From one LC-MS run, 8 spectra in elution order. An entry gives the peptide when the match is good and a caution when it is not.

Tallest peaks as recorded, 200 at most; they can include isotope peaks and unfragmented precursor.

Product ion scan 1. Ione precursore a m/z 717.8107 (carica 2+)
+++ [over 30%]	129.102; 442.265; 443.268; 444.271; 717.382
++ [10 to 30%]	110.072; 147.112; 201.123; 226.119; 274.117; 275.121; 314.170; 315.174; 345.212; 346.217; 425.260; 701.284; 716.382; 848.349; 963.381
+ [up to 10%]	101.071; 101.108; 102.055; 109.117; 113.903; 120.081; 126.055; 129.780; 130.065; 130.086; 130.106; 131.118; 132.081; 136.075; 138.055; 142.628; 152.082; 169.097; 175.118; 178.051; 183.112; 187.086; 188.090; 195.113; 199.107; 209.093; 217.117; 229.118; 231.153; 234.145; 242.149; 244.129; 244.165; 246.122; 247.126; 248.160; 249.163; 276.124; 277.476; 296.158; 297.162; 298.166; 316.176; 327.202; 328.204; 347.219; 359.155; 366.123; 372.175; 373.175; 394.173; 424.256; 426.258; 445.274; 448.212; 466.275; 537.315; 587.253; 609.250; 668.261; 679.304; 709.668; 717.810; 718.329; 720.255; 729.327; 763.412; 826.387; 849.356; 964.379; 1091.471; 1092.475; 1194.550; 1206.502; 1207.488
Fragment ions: 129.102 y1-H2O | 147.112 y1 | 201.123 a2 | 963.381 y8 | 229.118 b2 | 130.086 y1-NH3 | 234.145 y2 | 717.810 precursor++ | 609.250 b5 | 964.379 y8 iso1 | 102.055 Imm-E | 1206.502 y10 | 1091.471 y9 | 217.117 y2-NH3 | 120.081 Imm-F | 394.173 y3 | 101.108 Imm-K | 679.304 y6 | 1092.475 y9 iso1
Best hit: VEDKDFPSTC[Carbamidomethyl]SK with a sodium ion in place of a proton (+21.982 Da) (unlocalised) - about even

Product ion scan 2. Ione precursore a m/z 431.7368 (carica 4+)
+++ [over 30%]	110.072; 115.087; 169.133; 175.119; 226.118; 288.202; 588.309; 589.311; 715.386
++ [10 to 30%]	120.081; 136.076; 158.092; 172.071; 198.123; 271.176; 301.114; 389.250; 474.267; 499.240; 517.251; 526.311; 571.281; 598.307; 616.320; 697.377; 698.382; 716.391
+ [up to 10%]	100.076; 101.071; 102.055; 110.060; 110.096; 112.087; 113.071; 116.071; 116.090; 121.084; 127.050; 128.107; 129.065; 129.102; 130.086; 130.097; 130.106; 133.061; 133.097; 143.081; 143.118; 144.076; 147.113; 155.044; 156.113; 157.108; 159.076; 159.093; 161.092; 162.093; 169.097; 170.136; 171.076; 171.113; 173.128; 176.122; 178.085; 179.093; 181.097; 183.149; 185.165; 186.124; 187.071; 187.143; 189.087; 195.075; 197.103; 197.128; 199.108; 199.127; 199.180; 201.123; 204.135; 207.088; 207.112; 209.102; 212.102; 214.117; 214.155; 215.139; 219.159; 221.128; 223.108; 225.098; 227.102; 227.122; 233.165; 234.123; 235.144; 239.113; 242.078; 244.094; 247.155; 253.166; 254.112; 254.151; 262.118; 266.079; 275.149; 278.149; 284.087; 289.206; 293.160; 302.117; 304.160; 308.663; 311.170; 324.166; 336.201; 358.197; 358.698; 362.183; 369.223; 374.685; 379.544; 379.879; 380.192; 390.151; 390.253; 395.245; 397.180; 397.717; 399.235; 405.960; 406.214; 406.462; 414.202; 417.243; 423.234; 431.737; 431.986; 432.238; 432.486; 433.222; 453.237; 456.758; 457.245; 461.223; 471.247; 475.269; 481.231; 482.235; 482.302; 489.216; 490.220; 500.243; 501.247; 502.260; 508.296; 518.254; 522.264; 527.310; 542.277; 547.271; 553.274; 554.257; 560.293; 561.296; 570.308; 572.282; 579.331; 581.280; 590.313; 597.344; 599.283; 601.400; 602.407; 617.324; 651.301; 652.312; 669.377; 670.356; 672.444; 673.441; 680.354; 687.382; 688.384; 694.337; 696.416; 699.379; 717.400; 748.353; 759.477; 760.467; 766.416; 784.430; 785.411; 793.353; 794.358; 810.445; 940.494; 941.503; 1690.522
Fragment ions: 588.309 y5 | 715.386 b6 | 288.202 y2 | 226.118 int. PQ | 175.119 y1 | 110.072 Imm-H | 169.133 int. VP-CO | 589.311 y5 iso1 | 697.377 b6-H2O | 616.320 b5 | 716.391 b6 iso1 | 517.251 b4 | 571.281 y5-NH3 | 474.267 y4 | 198.123 int. PQ-CO | 598.307 b5-H2O | 499.240 b4-H2O | 158.092 y1-NH3 | 301.114 int. NGE | 271.176 y2-NH3 | 172.071 int. NG | 698.382 b6-H2O iso1 | 617.324 b5 iso1 | 102.055 Imm-E | 432.238 precursor++++ iso2 | 101.071 Imm-Q | 128.107 a1 | 590.313 y5 iso2 | 289.206 y2 iso1 | 275.149 b2-H2O | 431.737 precursor++++ | 687.382 y6 | 324.166 int. SHV | 358.197 b6++ | 225.098 int. HS | 518.254 b4 iso1 | 717.400 b6 iso2 | 572.282 y5-NH3 iso1 | 197.128 int. VP | 227.122 int. PQ iso1 | 423.234 int. SHVV | 940.494 b8 | 431.986 precursor++++ iso1 | 500.243 b4-H2O iso1 | 186.124 int. VN-CO | 379.544 b10+++ | 475.269 y4 iso1 | 170.136 int. VP-CO iso1 | 112.087 Imm-R-NH3 | 432.486 precursor++++ iso3 | 699.379 b6-H2O iso2 | 308.663 b5++ | 362.183 b3-H2O | 336.201 int. HVV | 670.356 y6-NH3 | 358.698 y13++++ | 293.160 b2 | 784.430 y7 | 461.223 int. HSHV | 417.243 y3 | 176.122 y1 iso1 | 159.076 int. GE-CO | 187.071 int. GE | 199.127 int. PQ-CO iso1 | 144.076 int. NG-CO | 197.103 int. HS-CO | 157.108 y1-H2O | 941.503 b8 iso1 | 688.384 y6 iso1 | 302.117 int. NGE iso1 | 399.235 y3-H2O | 766.416 y7-H2O | 207.088 int. HS-H2O | 501.247 b4-H2O iso2 | 379.879 b10+++ iso1 | 214.117 int. VN | 311.170 int. PVN | 159.093 y1-NH3 iso1 | 380.192 b3 | 397.717 b7-H2O++
Best hit: [Acetyl]-LHSHVVPQPVNGEIR - highly likely

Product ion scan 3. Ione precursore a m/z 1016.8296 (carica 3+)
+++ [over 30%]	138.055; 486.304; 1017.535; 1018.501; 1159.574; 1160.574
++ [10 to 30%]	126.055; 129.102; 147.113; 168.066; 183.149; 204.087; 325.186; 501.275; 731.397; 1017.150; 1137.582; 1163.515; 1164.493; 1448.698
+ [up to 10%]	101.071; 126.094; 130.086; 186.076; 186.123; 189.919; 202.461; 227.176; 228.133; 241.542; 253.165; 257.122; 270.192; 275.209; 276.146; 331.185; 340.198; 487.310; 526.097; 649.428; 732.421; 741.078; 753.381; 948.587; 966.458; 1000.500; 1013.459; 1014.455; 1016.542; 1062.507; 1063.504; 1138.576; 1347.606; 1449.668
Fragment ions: 1159.574 y12 | 1160.574 y12 iso1 | 486.304 y5 | 1163.515 b12 | 325.186 int. PLN | 731.397 y8 | 129.102 y1-H2O | 501.275 b5 | 147.113 y1 | 1448.698 y15 | 340.198 int. PGGK | 130.086 y1-NH3 | 1062.507 y11 | 253.165 b2-NH3 | 270.192 b2 | 275.209 y2 | 487.310 y5 iso1 | 1063.504 y11 iso1
Best hit: IRGSSPSSC[Carbamidomethyl]GSSPLNITSTPPPDASSPGGKK with a sodium ion in place of a proton (+21.982 Da) (unlocalised) - about even

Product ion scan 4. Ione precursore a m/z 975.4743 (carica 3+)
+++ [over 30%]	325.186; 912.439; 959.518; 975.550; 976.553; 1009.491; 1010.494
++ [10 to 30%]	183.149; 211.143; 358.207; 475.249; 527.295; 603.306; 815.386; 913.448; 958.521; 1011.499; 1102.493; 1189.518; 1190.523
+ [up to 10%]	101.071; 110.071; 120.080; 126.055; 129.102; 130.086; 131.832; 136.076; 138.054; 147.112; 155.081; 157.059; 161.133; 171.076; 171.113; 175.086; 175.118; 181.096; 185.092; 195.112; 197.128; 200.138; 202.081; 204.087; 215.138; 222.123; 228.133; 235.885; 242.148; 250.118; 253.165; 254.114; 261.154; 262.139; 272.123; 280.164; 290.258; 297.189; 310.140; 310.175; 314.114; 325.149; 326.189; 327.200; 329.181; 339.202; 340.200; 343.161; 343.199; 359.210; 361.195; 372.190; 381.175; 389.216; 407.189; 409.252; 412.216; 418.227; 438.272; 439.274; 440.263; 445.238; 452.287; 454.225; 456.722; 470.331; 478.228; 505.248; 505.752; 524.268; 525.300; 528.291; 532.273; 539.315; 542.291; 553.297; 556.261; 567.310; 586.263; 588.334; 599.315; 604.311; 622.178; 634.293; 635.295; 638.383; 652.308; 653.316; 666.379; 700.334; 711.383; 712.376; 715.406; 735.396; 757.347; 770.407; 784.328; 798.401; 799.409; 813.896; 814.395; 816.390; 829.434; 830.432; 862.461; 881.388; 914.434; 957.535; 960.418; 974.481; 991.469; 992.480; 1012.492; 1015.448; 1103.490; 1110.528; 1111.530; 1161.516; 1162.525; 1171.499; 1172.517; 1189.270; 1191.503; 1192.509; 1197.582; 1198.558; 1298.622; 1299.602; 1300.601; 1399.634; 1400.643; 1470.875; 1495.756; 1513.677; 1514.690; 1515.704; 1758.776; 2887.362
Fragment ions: 1009.491 y11 | 1010.494 y11 iso1 | 325.186 int. PLN | 912.439 y10 | 1189.518 b12 | 358.207 y4 | 815.386 y9 | 1190.523 b12 iso1 | 913.448 y10 iso1 | 527.295 b5 | 1011.499 y11 iso2 | 183.149 int. PL-CO | 211.143 int. PL | 603.306 y7 | 1102.493 b11 | 129.102 y1-H2O | 1197.582 y13 | 1110.528 y12 | 438.272 int. PLNI | 1298.622 y14 | 228.133 int. LN | 505.248 y11++ | 1399.634 b14 | 200.138 int. LN-CO | 1514.690 b15 iso1 | 816.390 y9 iso1 | 445.238 y5 | 1171.499 b12-H2O | 326.189 int. PLN iso1 | 1400.643 b14 iso1 | 412.216 int. SPLN | 1111.530 y12 iso1 | 456.722 y10++ | 1103.490 b11 iso1 | 798.401 b8 | 991.469 y11-H2O | 359.210 y4 iso1 | 711.383 b7 | 539.315 int. PLNIT | 147.112 y1 | 532.273 y6 | 1513.677 b15 | 1015.448 b10 | 1172.517 b12-NH3 | 604.311 y7 iso1 | 329.181 int. NIT | 215.138 int. IT | 478.228 int. PPPDA | 505.752 y11++ iso1 | 813.896 b16++ | 407.189 int. PPPD | 757.347 b15++ | 440.263 b4 | 310.140 int. PPD | 195.112 int. PP | 155.081 int. PG | 992.480 y11-H2O iso1 | 130.086 y1-NH3 | 1515.704 b15 iso2 | 381.175 int. PPDA | 700.334 b14++ | 254.114 int. SSP-H2O | 343.161 int. ASSP | 799.409 b8 iso1 | 185.092 int. SP | 272.123 int. SSP | 261.154 y3 | 439.274 int. PLNI iso1 | 586.263 b12-H2O++ | 197.128 int. IT-H2O
Best hit: [Delta:H(2)C(2)]-IRGSSPSSC[Carbamidomethyl]GSSPLNITSTPPPDASSPGGK - more likely than not

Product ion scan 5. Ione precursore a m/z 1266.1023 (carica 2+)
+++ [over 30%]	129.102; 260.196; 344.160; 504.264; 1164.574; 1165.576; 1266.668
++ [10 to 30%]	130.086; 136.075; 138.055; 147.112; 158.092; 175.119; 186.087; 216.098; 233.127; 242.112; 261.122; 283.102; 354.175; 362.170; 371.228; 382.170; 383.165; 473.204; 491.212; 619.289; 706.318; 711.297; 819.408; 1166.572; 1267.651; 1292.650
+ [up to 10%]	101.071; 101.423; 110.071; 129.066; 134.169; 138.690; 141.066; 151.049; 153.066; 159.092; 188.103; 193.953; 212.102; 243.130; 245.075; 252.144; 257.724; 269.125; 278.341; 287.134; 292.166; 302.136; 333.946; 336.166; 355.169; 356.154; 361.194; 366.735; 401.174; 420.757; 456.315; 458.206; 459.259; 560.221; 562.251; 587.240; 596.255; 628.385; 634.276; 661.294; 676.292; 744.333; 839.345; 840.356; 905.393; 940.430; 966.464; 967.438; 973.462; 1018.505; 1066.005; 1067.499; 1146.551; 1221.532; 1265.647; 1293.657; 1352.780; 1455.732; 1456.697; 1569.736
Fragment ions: 1164.574 y10 | 1165.576 y10 iso1 | 129.102 y1-H2O | 344.160 int. PYT-H2O | 260.196 y2 | 504.264 y4 | 1292.650 y11 | 706.318 y6 | 362.170 int. PYT | 233.127 int. PY-CO | 491.212 int. PYTE | 261.122 int. PY | 130.086 y1-NH3 | 383.165 b4-H2O | 186.087 b2 | 158.092 a2 | 1166.572 y10 iso2 | 819.408 y7 | 371.228 y3-H2O | 136.075 Imm-Y | 147.112 y1 | 619.289 y5 | 216.098 int. TN | 966.464 y8 | 1293.657 y11 iso1 | 661.294 b6 | 269.125 b3-H2O | 1146.551 y10-H2O | 287.134 b3 | 1455.732 y12 | 676.292 int. PYTEAN | 562.251 int. PYTEA | 401.174 b4 | 292.166 int. YK | 245.075 int. DE | 1066.005 y18++ | 459.259 int. PTFL | 188.103 int. TN-CO | 212.102 int. NP | 302.136 int. TEA | 744.333 b7-H2O
Best hit: [Carbamidomethyl]-GATNPYTEANYKPTFLSDDELK - more likely than not

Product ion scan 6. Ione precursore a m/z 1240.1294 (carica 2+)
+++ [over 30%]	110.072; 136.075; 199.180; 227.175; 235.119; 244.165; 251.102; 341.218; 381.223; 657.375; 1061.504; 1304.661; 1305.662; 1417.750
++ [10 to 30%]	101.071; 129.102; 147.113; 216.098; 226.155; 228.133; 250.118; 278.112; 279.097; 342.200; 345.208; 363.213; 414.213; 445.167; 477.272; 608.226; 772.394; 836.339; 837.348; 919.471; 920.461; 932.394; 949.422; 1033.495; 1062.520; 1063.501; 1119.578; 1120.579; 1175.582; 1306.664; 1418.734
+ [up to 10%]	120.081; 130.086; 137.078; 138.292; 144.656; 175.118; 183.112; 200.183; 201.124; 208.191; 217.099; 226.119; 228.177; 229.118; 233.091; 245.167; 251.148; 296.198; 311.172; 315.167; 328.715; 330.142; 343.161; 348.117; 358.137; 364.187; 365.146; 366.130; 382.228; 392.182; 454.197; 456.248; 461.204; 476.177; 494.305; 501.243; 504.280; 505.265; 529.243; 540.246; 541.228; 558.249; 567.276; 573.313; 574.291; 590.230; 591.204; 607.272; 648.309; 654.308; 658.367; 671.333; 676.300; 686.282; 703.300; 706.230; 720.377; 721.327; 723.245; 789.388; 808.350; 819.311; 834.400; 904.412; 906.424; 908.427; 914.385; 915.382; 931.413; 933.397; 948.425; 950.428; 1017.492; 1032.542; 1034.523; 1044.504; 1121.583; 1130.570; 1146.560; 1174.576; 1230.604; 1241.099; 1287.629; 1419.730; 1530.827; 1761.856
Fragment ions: 244.165 y2 | 1304.661 y11 | 110.072 Imm-H | 1305.662 y11 iso1 | 381.223 y3 | 199.180 a2 | 657.375 y5 | 251.102 int. YS | 227.175 b2 | 341.218 b3 | 235.119 int. HP | 1061.504 y18-NH3++ | 136.075 Imm-Y | 1417.750 y12 | 1119.578 y9 | 414.213 int. YLH | 1306.664 y11 iso2 | 919.471 y7 | 932.394 b8-NH3 | 949.422 b8 | 363.213 y3-H2O | 129.102 y1-H2O | 216.098 int. SQ | 226.155 y2-H2O | 772.394 y6 | 279.097 int. DY | 147.113 y1 | 1120.579 y9 iso1 | 101.071 Imm-Q | 1175.582 b10 | 342.200 int. DLI | 250.118 int. NY-CO | 228.133 int. LN | 278.112 int. NY | 1174.576 y20-H2O++ | 1044.504 b9-H2O | 1287.629 y11-NH3 | 1032.542 y8 | 529.243 int. DYLH | 504.280 b4 | 950.428 b8 iso1 | 201.124 int. SL | 494.305 y4 | 382.228 y3 iso1 | 931.413 b8-H2O | 834.400 b7 | 233.091 int. YS-H2O | 365.146 int. NYS | 120.081 Imm-F | 392.182 int. DYL | 1530.827 y13 | 1230.604 y10-NH3 | 245.167 y2 iso1 | 229.118 int. DL | 183.112 int. SL-H2O | 933.397 b8-NH3 iso1 | 1121.583 y9 iso2 | 574.291 b5-NH3 | 251.148 int. LH | 228.177 b2 iso1 | 137.078 Imm-Y iso1 | 130.086 y1-NH3 | 200.183 a2 iso1
Best hit: ILNYSQN[Deamidated]DLIGQSLFDYLHPK - about even; else ILN[Deamidated]YSQNDLIGQSLFDYLHPK - less likely; else ILNYSQ[Deamidated]NDLIGQSLFDYLHPK - less likely
The fragments leave the site open.

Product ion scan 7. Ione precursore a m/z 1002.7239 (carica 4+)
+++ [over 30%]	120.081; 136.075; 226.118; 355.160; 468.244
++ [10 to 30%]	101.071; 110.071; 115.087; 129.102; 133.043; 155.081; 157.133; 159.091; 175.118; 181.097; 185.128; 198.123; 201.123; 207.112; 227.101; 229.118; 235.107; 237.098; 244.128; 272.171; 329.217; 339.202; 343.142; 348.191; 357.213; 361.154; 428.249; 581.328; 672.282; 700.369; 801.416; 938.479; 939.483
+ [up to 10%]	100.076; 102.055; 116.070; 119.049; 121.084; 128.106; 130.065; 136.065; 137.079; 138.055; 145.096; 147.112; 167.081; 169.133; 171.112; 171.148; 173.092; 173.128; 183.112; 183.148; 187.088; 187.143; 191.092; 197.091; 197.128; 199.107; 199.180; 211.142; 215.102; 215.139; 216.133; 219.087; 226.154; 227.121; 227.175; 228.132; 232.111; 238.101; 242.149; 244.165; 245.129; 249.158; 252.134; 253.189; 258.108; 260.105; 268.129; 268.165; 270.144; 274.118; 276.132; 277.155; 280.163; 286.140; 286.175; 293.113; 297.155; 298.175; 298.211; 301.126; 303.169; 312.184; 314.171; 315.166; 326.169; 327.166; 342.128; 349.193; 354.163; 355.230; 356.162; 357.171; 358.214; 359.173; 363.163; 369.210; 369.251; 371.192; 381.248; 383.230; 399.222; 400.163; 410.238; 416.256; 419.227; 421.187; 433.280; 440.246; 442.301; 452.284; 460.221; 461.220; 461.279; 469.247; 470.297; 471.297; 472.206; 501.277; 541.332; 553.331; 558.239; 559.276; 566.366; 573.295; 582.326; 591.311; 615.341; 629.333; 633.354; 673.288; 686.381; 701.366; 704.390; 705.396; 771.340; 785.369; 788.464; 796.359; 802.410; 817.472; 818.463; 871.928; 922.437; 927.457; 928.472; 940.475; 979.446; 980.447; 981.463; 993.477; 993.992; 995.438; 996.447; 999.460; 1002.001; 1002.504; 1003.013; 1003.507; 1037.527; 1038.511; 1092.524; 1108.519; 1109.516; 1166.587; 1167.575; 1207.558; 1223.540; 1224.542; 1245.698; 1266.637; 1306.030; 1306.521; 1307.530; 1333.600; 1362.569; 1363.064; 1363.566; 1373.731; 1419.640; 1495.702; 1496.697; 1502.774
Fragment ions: 226.118 b3-H2O | 136.075 Imm-Y | 355.160 int. PQE | 120.081 Imm-F | 468.244 int. LPQE | 357.213 b4 | 155.081 b2-H2O | 175.118 y1 | 348.191 int. LAY | 110.071 Imm-H | 329.217 a4 | 101.071 Imm-Q | 244.128 b3 | 339.202 b4-H2O | 133.043 Imm-C(cam) | 581.328 int. PQELL | 672.282 y5 | 227.121 b3-H2O iso1 | 470.297 b5 | 298.211 int. AIL | 469.247 int. LPQE iso1 | 173.092 b2 | 686.381 b7-H2O | 541.332 b6 | 704.390 b7 | 1306.521 y21++ iso1 | 785.369 y6 | 356.162 int. PQE iso1 | 1306.030 y21++ | 1363.064 y22++ iso1 | 286.175 int. TAI | 358.214 b4 iso1 | 1223.540 y10 | 452.284 b5-H2O | 995.438 y8 | 1108.519 y9 | 349.193 int. LAY iso1 | 145.096 a2 | 268.165 int. TAI-H2O | 472.206 y3 | 216.133 a3 | 705.396 b7 iso1 | 314.171 int. LAE | 442.301 a5 | 137.079 Imm-Y iso1 | 817.472 b8 | 673.288 y5 iso1 | 471.297 b5 iso1 | 371.192 int. QEL | 996.447 y8 iso1 | 102.055 Imm-E | 286.140 int. DIG | 245.129 b3 iso1 | 1109.516 y9 iso1 | 582.326 int. PQELL iso1 | 1362.569 y22++ | 121.084 Imm-F iso1 | 1363.566 y22++ iso2 | 1224.542 y10 iso1 | 301.126 y4++
Best hit: ATAILAYLPQELLGTSC[Carbamidomethyl]YEYFHQDDIGH[Oxidation]LAEC[Carbamidomethyl]HR - less likely; else ATAILAYLPQELLGTSC[Carbamidomethyl]YEYFH[Oxidation]QDDIGHLAEC[Carbamidomethyl]HR - less likely
The fragments leave the site open.

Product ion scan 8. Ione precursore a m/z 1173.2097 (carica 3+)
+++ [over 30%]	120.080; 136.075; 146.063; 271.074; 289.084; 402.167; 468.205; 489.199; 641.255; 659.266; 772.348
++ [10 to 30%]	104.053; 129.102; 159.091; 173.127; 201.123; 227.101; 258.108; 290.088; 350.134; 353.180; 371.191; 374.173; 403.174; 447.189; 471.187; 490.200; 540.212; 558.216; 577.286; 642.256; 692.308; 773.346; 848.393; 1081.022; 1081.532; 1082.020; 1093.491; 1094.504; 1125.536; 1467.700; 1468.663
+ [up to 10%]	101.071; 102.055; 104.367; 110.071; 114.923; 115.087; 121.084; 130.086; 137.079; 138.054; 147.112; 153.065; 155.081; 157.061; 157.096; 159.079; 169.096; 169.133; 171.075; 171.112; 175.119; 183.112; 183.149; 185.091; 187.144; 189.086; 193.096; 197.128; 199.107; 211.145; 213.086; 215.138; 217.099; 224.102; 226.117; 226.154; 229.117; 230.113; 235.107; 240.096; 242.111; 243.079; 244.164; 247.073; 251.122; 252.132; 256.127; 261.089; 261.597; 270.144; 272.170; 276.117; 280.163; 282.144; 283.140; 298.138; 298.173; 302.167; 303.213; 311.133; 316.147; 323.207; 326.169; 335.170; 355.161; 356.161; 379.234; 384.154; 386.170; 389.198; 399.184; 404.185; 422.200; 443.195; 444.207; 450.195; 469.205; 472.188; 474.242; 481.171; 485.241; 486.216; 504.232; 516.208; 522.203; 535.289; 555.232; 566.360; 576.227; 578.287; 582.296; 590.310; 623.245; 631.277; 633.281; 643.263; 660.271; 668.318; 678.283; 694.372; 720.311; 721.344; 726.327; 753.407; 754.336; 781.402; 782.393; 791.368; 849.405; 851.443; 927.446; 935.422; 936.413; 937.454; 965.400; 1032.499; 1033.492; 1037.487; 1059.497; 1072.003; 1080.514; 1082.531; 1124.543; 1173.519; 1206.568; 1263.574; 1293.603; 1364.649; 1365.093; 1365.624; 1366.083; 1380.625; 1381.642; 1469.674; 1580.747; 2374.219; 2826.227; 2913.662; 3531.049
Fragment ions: 289.084 b2 | 402.167 b3 | 489.199 b4 | 120.080 Imm-F | 772.348 b7-H2O | 659.266 b6-H2O | 271.074 b2-H2O | 468.205 int. PGPTD | 146.063 a1 | 1081.532 y21++ iso1 | 577.286 y4 | 201.123 int. IS | 471.187 b4-H2O | 1093.491 y10 | 1081.022 y21++ | 1467.700 y14 | 374.173 a3 | 558.216 b5-H2O | 129.102 y1-H2O | 403.174 b3 iso1 | 104.053 Imm-M | 173.127 int. IS-CO | 692.308 y5 | 353.180 int. PGPT | 848.393 y7 | 258.108 int. SST-H2O | 490.200 b4 iso1 | 350.134 int. SDF | 290.088 b2 iso1 | 773.346 b7-H2O iso1 | 660.271 b6-H2O iso1 | 1580.747 y15 | 578.287 y4 iso1 | 229.117 int. DI | 1380.625 y13 | 215.138 int. TI | 261.089 a2 | 187.144 int. TI-CO | 316.147 int. DIS | 199.107 int. PT | 157.096 int. GV | 384.154 b3-H2O | 1206.568 y11 | 469.205 int. PGPTD iso1 | 1124.543 y22++ | 171.075 int. ST-H2O | 183.112 int. IS-H2O | 935.422 y8 | 1032.499 y20++ | 155.081 int. PG | 171.112 int. LG | 197.128 int. TI-H2O | 276.117 int. SST | 1293.603 y12 | 189.086 int. ST | 481.171 int. SDFM | 302.167 int. STI | 472.188 b4-H2O iso1 | 130.086 y1-NH3 | 1263.574 y24++ | 121.084 Imm-F iso1 | 185.091 int. SP | 389.198 int. ISST | 1072.003 y21-H2O++ | 303.213 y2 | 147.112 y1 | 791.368 y6 | 2826.227 b28 | 242.111 int. SPG | 224.102 int. SPG-H2O | 256.127 int. GPT | 252.132 int. PGP | 298.138 int. DIS-H2O | 576.227 b5
Best hit: [Acetyl]-MDISSTISDFMSPGPTDLLSSSLGTSGVDC[Carbamidomethyl]NRK - about even

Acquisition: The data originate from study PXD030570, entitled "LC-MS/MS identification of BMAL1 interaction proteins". Taxon: Homo sapiens. Pull-down proteins separated by gel; bands excised and in-gel digested; nanoLC (Easy nLC 1000) coupled to Q Exactive, data-dependent acquisition, MS1 resolution 70,000, m/z 300–1600. The proteins were cleaved with trypsin. Recorded with HCD fragmentation (instrument: Q Exactive).